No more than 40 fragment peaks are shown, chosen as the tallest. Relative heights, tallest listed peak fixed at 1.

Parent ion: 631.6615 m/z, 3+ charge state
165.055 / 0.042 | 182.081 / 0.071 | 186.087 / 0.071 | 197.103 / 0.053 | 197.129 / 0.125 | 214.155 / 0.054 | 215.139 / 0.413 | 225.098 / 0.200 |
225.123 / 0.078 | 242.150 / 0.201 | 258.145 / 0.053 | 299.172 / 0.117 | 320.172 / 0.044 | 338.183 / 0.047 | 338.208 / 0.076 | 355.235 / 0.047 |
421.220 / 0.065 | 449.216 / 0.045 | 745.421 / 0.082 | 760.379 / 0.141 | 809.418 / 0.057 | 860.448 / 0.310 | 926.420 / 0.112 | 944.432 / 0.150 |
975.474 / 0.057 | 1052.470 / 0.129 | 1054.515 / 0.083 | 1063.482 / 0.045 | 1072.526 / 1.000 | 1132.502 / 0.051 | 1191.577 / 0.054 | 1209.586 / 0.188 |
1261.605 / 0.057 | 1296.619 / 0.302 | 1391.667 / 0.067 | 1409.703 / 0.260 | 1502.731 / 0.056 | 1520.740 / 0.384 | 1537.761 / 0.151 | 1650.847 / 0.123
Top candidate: ELIQISHPDDREALEK - 0.99
Molecular formula: C81H133N23O29 | Precursor mass error: -0.7 ppm | Share of listed intensity explained: 79% | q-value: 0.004 | Protein: Acetyl-CoA hydrolase (CELE_ZK1320.9, Q09657) | Location: 445-460 | Protein's organism: Caenorhabditis elegans | Precursor neutral mass: 1891.963 Da | Peptide ends: one end was not made by the enzyme
Peak identities: 197.103 = int. SH-CO, 214.155 = int. IQ-CO, 215.139 = a2, 225.098 = int. SH, 225.123 = b2-H2O, 242.150 = int. IQ, 258.145 = y2-H2O, 320.172 = int. ISH-H2O, 338.183 = int. ISH, 338.208 = b3-H2O, 355.235 = int. LIQ, 745.421 = y6, 760.379 = y13-H2O++, 809.418 = b14++, 860.448 = y7, 975.474 = y8, 1054.515 = y9-H2O, 1072.526 = y9, 1191.577 = y10-H2O, 1209.586 = y10, 1296.619 = y11, 1409.703 = y12, 1520.740 = y13-NH3, 1537.761 = y13, 1650.847 = y14

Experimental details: Origin (species): Caenorhabditis elegans. The sample: strain: syp-4::ha(ie29); gfp::cosa-1(meIs8); genotype: HA-tagged SYP-4, GFP-tagged COSA-1; material: meiotic nuclei from germline; time: young adult (48 hours after L1); medium: peptone-enriched nematode growth medium with E. coli OP50; treatment: bait: anti-HA antibody (SYP-4::HA); extract: anti-HA immunoprecipitation, in-gel digestion. Proteins were cut into peptides with chymotrypsin.